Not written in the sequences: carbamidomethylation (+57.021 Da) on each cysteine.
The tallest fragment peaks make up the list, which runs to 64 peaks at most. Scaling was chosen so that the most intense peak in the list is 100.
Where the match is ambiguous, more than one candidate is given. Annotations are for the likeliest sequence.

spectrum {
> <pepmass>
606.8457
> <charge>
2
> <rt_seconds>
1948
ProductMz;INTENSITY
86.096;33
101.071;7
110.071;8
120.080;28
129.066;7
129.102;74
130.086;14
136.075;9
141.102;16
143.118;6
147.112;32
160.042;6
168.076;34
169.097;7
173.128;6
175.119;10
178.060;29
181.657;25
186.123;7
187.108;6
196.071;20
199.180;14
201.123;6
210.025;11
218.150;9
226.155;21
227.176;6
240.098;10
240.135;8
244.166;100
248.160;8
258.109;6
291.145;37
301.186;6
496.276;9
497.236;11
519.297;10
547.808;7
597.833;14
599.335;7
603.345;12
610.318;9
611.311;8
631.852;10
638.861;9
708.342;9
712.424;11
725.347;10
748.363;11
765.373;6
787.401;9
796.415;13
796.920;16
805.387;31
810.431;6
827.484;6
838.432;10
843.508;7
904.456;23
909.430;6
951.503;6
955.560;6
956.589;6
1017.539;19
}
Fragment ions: 147.112: y1 +K | 244.166: y2 +P | 827.484: y7 | 258.109: b2 +EQ | 129.102: y1-H2O | 130.086: y1-NH3 | 226.155: y2-H2O | 240.098: b2-H2O | 497.236: b4-H2O | 610.318: b5-H2O | 611.311: b5-NH3 | 725.347: b6-H2O | 838.432: b7-H2O | 951.503: b8-H2O | 597.833: precursor-H2O^2+ | 86.096: immonium L/I | 101.071: immonium Q
Best candidate: EQKEIDLIPK 0.90
Modifications: none
Formula: C54H93N13O18
Theoretical neutral mass: 1211.6762 Da
Share of listed intensity explained: 39%
Cleavages seen: 4 of 9
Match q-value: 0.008
Source protein: WASH complex subunit 2 (Washc2, Q6PGL7)
Location: 122-131
Measured neutral mass: 1211.677 Da
Residues whose order the peaks leave open: E1-Q2, E4-I8

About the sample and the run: This sample is of Mus musculus origin. The protease here was trypsin. Spectra were recorded on Orbitrap Eclipse using HCD fragmentation.